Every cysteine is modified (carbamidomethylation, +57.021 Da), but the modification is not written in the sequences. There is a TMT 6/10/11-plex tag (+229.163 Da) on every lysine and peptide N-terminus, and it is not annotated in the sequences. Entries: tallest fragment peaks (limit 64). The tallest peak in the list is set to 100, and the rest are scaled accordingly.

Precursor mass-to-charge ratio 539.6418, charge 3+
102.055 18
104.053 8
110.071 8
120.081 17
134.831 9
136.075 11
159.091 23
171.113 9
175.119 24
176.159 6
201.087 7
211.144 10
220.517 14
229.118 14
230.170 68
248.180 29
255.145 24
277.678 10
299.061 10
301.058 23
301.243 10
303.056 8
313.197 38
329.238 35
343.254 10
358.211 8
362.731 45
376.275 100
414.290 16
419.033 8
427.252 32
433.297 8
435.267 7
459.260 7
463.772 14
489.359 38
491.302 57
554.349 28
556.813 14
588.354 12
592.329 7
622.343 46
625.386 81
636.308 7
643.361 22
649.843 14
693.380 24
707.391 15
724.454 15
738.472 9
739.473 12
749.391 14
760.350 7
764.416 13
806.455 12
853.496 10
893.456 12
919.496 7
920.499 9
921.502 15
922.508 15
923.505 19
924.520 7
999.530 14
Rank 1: VPQAVQ(deam)AAMDK
Probability: 99%
PTMs: deamidation on Q6
Formula: C65[13C]8H123N15[15N]2O21S
Monoisotopic mass: 1615.9009 Da
Backbone bonds with an ion: 9 of 10
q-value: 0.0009
Source protein: Pyruvate:ferredoxin oxidoreductase (nifJ, A0ABX6NC80)
Organism: Oceanidesulfovibrio marinus
Measured neutral mass: 1615.904 Da
Order taken from the database: P2-Q3
Assignments:
102.055 18 unassigned
104.053 8 imm M
110.071 8 unassigned
120.081 17 unassigned
134.831 9 unassigned
136.075 11 unassigned
159.091 23 unassigned
171.113 9 unassigned
175.119 24 unassigned
176.159 6 unassigned
201.087 7 unassigned
211.144 10 unassigned
220.517 14 unassigned
229.118 14 unassigned
230.170 68 tag ion
248.180 29 unassigned
255.145 24 unassigned
277.678 10 unassigned
299.061 10 unassigned
301.058 23 unassigned
301.243 10 a1
303.056 8 unassigned
313.197 38 unassigned
329.238 35 b1
343.254 10 unassigned
358.211 8 unassigned
362.731 45 unassigned
376.275 100 y1
414.290 16 unassigned
419.033 8 unassigned
427.252 32 unassigned
433.297 8 unassigned
435.267 7 unassigned
459.260 7 unassigned
463.772 14 unassigned
489.359 38 unassigned
491.302 57 y2
554.349 28 b3
556.813 14 unassigned
588.354 12 unassigned
592.329 7 unassigned
622.343 46 y3
625.386 81 b4
636.308 7 unassigned
643.361 22 unassigned
649.843 14 unassigned
693.380 24 y4
707.391 15 unassigned
724.454 15 b5
738.472 9 unassigned
739.473 12 unassigned
749.391 14 unassigned
760.350 7 unassigned
764.416 13 y5
806.455 12 unassigned
853.496 10 b6
893.456 12 y6
919.496 7 unassigned
920.499 9 unassigned
921.502 15 unassigned
922.508 15 unassigned
923.505 19 unassigned
924.520 7 unassigned
999.530 14 unassigned

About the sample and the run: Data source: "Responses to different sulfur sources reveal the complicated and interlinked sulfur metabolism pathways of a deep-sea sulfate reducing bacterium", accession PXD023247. Material from Oceanidesulfovibrio marinus was analysed. Proteolysis was carried out with trypsin. Instrument: Q Exactive Plus; fragmentation: HCD.